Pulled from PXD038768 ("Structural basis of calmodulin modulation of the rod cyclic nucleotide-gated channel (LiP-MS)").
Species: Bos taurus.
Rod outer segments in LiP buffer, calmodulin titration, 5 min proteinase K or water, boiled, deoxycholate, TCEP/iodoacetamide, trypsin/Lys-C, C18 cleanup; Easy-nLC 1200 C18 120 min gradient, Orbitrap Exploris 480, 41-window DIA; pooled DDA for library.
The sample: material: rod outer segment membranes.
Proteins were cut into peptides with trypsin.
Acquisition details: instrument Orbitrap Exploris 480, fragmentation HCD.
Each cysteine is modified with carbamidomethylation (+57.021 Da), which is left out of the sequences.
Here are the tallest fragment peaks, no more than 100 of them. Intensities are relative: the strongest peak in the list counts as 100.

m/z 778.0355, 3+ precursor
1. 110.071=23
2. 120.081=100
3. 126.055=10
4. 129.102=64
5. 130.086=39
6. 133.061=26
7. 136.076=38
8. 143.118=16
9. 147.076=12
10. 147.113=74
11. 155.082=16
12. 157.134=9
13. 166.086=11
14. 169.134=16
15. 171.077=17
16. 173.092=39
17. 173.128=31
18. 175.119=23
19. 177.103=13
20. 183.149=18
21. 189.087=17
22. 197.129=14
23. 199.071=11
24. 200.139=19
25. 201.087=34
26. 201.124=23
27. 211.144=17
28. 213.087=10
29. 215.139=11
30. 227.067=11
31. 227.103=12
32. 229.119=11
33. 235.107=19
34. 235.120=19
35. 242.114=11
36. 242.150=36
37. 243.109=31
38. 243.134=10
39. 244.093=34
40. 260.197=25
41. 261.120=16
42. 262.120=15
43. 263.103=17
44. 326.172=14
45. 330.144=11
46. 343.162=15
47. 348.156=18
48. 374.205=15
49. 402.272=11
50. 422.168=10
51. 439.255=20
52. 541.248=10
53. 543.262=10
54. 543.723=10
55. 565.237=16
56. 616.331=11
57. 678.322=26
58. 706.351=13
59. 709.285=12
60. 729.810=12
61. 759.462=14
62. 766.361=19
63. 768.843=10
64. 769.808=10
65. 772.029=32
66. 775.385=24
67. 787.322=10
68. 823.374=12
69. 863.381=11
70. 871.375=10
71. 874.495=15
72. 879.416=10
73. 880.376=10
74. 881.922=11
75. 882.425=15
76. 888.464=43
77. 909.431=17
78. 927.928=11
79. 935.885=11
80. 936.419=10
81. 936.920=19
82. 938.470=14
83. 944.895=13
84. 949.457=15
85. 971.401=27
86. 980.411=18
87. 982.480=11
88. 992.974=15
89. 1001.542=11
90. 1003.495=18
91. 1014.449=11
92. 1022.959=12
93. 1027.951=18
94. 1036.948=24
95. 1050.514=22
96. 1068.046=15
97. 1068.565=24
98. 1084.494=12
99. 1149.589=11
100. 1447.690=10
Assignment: EAFLNTEDKGDSLDSVEALIK with a potassium ion in place of a proton (+37.956 Da); the site is not settled - fairly confident
Species: Bos taurus | Neutral mass: 2331.085 Da
Fragment matches: 147.113 (y1+), 260.197 (y2+), 759.462 (y7+), 874.495 (y8+), 879.416 (y16++), 936.419 (y17++), 992.974 (y18++), 201.087 (b2+), 348.156 (b3+), 543.723 (b9++), 729.810 (b13++), 787.322 (b14++), 880.376 (b16++), 944.895 (b17++), 980.411 (b18++), 1036.948 (b19++), 129.102 (y1-H2O+), 130.086 (y1-NH3+), 927.928 (y17-NH3++), 330.144 (b3-H2O+), 871.375 (b16-H2O++), 935.885 (b17-H2O++), 971.401 (b18-H2O++), 1027.951 (b19-H2O++), 1084.494 (b20-H2O++), 173.092 (a2+), 772.029 (prec-H2O+++), 120.081 (imm. F), 936.920 (y17++ 13C)